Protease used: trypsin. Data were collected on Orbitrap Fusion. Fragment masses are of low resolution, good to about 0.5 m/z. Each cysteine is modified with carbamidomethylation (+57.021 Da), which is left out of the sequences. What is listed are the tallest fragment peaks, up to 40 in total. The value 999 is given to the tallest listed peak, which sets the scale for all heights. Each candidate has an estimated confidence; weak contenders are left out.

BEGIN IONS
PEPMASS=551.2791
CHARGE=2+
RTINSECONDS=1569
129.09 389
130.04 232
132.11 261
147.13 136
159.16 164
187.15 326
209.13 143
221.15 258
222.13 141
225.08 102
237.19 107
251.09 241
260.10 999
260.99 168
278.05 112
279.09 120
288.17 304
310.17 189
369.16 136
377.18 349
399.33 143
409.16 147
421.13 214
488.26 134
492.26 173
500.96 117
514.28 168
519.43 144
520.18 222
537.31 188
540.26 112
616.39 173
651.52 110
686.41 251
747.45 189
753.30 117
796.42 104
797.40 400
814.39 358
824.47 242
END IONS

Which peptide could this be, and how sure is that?
TWQTAHVMK
Est. probability: 99%
Other candidates: n/a

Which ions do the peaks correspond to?
y1: 147.13
y2: 278.05
y3: 377.18
y4: 514.28
y6: 686.41
y7: 814.39
y8^2: 500.96
b2: 288.17
b7: 824.47
y1-H2O: 129.09
y7-NH3: 797.40
a2: 260.10
y7-H2O or a7: 796.42
imm. W: 159.16

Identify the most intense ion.
The peak at m/z 260.10 comes from a2, that is, the first 2 residues (TW), charge 1+, minus CO.

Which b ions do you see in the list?
b2 and b7.